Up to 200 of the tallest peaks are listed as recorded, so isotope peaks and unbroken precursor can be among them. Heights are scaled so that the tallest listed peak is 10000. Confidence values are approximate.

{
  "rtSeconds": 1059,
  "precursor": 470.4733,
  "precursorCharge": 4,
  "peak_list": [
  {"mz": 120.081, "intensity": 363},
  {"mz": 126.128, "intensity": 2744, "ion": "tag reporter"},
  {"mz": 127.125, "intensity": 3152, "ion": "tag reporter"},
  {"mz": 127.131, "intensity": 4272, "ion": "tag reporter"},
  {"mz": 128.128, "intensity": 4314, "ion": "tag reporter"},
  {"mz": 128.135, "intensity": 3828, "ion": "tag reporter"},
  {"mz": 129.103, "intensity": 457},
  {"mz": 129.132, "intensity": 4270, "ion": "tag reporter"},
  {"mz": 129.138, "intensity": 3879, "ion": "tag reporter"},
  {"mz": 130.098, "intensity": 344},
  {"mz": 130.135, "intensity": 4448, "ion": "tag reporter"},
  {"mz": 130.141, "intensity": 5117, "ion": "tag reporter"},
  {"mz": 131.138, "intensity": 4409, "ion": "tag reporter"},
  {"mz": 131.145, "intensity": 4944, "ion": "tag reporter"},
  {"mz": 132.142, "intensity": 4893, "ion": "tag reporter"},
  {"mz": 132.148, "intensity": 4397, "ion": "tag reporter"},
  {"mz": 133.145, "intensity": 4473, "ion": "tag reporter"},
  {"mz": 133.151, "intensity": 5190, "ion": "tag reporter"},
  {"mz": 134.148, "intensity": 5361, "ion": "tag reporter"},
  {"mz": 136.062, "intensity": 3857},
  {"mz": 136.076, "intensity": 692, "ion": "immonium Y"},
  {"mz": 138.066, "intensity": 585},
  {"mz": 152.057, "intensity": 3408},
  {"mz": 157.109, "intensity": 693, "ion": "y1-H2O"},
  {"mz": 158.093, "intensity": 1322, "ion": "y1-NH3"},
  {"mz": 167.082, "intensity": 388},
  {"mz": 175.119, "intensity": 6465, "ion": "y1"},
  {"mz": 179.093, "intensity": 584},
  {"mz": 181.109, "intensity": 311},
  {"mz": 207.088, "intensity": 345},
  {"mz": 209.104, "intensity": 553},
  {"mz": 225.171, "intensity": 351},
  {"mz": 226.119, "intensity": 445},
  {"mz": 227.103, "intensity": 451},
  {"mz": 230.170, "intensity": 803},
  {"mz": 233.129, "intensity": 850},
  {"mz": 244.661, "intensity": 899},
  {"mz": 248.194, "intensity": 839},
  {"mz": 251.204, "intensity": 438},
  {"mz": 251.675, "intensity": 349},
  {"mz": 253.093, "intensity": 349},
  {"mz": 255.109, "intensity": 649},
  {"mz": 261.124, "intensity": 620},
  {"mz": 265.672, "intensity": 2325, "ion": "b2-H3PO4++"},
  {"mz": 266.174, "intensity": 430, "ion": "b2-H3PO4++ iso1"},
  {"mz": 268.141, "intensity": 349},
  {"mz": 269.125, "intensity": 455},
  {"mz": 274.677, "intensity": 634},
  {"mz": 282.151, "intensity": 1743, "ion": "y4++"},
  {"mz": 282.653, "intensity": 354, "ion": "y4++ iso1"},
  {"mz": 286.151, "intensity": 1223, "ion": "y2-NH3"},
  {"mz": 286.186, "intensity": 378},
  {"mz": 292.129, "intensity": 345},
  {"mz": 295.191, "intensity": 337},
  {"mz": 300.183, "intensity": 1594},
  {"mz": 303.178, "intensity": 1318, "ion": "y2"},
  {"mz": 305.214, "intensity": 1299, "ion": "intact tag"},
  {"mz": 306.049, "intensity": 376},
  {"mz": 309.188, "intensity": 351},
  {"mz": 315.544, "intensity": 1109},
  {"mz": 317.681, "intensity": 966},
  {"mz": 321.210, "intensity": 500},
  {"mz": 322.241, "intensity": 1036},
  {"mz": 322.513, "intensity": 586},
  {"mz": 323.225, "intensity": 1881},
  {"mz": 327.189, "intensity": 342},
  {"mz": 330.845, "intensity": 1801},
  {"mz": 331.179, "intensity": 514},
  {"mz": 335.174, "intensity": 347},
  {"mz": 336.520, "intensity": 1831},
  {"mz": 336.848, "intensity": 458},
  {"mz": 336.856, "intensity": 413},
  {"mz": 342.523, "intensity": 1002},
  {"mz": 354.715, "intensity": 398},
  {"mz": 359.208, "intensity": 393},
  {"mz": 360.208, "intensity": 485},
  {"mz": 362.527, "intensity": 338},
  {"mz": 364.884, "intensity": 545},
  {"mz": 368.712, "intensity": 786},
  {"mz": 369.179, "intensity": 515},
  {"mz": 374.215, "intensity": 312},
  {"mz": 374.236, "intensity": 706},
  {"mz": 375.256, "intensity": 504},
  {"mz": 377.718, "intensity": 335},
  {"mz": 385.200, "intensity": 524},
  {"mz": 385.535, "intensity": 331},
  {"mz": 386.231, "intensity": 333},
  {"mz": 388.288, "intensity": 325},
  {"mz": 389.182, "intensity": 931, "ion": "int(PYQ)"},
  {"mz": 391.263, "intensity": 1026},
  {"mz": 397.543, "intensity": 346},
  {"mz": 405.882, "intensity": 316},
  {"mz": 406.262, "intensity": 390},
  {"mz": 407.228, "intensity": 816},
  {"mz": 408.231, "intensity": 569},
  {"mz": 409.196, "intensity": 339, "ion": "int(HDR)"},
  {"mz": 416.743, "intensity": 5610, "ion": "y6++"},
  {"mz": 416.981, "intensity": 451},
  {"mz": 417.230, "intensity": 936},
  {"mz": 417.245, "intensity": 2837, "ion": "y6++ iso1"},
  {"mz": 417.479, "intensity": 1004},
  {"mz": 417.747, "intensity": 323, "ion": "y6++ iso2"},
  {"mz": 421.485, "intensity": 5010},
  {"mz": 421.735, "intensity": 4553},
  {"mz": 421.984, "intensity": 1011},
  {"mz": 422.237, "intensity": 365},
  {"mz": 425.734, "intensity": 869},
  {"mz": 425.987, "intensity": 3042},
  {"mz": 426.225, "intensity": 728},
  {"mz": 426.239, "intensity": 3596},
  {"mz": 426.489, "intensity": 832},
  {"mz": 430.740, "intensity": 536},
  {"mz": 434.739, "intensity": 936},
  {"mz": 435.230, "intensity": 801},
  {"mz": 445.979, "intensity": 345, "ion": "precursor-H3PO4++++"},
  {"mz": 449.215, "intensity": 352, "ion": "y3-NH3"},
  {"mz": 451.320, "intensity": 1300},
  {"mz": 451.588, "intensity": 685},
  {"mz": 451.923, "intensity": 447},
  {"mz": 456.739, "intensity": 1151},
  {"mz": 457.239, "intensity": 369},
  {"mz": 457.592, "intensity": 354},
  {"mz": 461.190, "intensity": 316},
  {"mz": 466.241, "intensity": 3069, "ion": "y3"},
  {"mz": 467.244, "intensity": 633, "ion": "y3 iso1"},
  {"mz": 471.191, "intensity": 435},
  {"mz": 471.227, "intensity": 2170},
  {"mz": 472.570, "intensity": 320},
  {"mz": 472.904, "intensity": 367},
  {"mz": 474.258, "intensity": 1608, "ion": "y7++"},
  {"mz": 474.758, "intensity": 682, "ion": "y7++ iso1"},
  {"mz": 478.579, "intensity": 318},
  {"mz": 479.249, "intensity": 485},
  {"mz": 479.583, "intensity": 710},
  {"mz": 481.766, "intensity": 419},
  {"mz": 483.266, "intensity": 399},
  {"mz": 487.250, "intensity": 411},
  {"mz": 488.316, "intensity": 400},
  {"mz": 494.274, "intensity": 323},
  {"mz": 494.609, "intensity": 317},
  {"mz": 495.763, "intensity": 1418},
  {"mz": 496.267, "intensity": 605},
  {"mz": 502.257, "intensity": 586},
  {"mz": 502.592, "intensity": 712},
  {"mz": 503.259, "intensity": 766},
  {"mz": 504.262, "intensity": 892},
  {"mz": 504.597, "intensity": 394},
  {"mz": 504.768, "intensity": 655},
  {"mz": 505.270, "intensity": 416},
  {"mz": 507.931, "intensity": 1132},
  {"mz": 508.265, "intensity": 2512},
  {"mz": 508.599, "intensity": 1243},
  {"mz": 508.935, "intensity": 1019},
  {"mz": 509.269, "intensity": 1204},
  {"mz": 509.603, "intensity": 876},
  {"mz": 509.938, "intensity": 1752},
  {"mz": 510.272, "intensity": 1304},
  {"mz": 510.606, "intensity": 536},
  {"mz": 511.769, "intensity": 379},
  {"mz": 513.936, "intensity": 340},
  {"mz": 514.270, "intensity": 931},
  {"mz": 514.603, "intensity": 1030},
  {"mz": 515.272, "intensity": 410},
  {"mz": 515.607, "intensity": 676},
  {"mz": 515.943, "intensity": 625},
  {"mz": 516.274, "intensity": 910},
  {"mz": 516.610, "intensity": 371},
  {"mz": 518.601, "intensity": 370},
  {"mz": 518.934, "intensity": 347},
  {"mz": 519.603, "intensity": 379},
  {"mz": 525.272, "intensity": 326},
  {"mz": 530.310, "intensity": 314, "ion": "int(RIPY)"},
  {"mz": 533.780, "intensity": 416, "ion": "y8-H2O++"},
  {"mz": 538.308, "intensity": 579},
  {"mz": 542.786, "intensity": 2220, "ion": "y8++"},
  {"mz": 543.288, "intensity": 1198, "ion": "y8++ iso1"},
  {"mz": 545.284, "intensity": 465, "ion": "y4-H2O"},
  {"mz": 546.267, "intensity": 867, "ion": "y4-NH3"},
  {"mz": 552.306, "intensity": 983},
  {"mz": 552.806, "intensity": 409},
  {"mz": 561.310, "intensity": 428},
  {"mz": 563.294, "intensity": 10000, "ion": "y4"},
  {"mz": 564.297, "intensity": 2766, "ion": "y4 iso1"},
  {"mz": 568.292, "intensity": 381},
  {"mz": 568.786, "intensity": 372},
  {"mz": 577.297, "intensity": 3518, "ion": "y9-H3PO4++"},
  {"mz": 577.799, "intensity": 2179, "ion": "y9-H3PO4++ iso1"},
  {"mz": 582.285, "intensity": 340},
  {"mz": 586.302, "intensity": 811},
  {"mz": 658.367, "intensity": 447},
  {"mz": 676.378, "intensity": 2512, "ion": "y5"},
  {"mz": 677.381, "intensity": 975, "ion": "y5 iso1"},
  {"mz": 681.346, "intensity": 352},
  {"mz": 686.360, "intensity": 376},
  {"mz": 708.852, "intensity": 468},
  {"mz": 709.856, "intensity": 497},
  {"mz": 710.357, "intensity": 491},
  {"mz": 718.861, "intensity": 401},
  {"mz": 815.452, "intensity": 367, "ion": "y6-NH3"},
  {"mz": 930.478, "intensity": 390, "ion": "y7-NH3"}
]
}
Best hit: [TMTpro]-S[Phospho]RS[Phospho]HDRIPYQR (confidence 0.99)
Mods: a TMTpro tag on the N-terminus, phosphorylation on S1 and phosphorylation on S3 | Formula: C67[13C]7H122N24[15N]2O27P2 | Theoretical neutral mass: 1877.8624 Da | Cleavages seen: 8 of 10 | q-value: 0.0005 | Species: Mus musculus | Observed mass: 1877.864 Da

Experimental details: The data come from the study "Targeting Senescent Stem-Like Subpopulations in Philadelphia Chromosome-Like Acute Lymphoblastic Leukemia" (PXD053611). The analysed material came from Mus musculus. The sample: run type: fraction series; material: leukemia cells from xenograft; health: CRLF2-rearranged Ph-like B-cell acute lymphoblastic leukemia; treatment: ruxolitinib in vivo; extract: TiO2 phosphopeptide enrichment; mixed channels: ruxolitinib 0, 3, 7, 28, 56 days in two xenograft models; fraction: 7. The proteins underwent trypsin digestion. Fragmentation by HCD; spectra measured on Q Exactive HF.